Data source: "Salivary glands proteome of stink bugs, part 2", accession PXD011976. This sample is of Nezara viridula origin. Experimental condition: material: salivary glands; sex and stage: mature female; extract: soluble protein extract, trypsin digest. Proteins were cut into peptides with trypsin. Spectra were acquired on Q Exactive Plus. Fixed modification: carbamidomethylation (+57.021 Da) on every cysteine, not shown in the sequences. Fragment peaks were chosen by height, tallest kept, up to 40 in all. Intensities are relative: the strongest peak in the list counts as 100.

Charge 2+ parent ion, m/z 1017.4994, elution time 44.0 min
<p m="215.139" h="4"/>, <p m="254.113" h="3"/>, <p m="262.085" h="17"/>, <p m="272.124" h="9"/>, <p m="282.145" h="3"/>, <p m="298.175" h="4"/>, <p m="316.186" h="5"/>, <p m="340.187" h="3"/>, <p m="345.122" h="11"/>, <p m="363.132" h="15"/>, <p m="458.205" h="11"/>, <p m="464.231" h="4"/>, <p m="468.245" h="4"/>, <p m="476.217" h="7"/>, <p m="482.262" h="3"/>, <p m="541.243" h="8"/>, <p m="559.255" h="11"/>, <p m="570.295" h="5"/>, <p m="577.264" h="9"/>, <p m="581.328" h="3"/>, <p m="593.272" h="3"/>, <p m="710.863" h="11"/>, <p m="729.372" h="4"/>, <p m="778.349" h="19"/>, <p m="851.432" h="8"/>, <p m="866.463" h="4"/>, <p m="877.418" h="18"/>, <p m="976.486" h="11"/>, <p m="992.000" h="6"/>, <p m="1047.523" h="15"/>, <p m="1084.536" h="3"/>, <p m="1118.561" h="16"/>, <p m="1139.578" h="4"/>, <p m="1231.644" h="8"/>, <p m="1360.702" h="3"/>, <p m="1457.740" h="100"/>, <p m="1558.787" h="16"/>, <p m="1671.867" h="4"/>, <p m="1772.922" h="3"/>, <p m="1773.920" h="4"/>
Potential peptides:
* TCTLTPELAAVVGQESMAR	confident
Modifications: only the fixed ones
Elemental formula: C84H144N24O30S2
Theoretical neutral mass: 2032.9922 Da
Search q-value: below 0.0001
Species: Nezara viridula
Fragment matches:
<p m="215.139" h="4"/> (int TL), <p m="254.113" h="3"/> (unknown), <p m="262.085" h="17"/> (b2), <p m="272.124" h="9"/> (unknown), <p m="282.145" h="3"/> (unknown), <p m="298.175" h="4"/> (int TLT-H2O), <p m="316.186" h="5"/> (int TLT), <p m="340.187" h="3"/> (int PEL), <p m="345.122" h="11"/> (b3-H2O), <p m="363.132" h="15"/> (b3), <p m="458.205" h="11"/> (b4-H2O), <p m="464.231" h="4"/> (y4), <p m="468.245" h="4"/> (unknown), <p m="476.217" h="7"/> (b4), <p m="482.262" h="3"/> (int PELAA), <p m="541.243" h="8"/> (unknown), <p m="559.255" h="11"/> (b5-H2O), <p m="570.295" h="5"/> (unknown), <p m="577.264" h="9"/> (b5), <p m="581.328" h="3"/> (int PELAAV), <p m="593.272" h="3"/> (y5), <p m="710.863" h="11"/> (unknown), <p m="729.372" h="4"/> (y14++), <p m="778.349" h="19"/> (y7), <p m="851.432" h="8"/> (unknown), <p m="866.463" h="4"/> (unknown), <p m="877.418" h="18"/> (y8), <p m="976.486" h="11"/> (y9), <p m="992.000" h="6"/> (unknown), <p m="1047.523" h="15"/> (y10), <p m="1084.536" h="3"/> (unknown), <p m="1118.561" h="16"/> (y11), <p m="1139.578" h="4"/> (b11-H2O), <p m="1231.644" h="8"/> (y12), <p m="1360.702" h="3"/> (unknown), <p m="1457.740" h="100"/> (y14), <p m="1558.787" h="16"/> (y15), <p m="1671.867" h="4"/> (y16), <p m="1772.922" h="3"/> (y17), <p m="1773.920" h="4"/> (y17 isotope)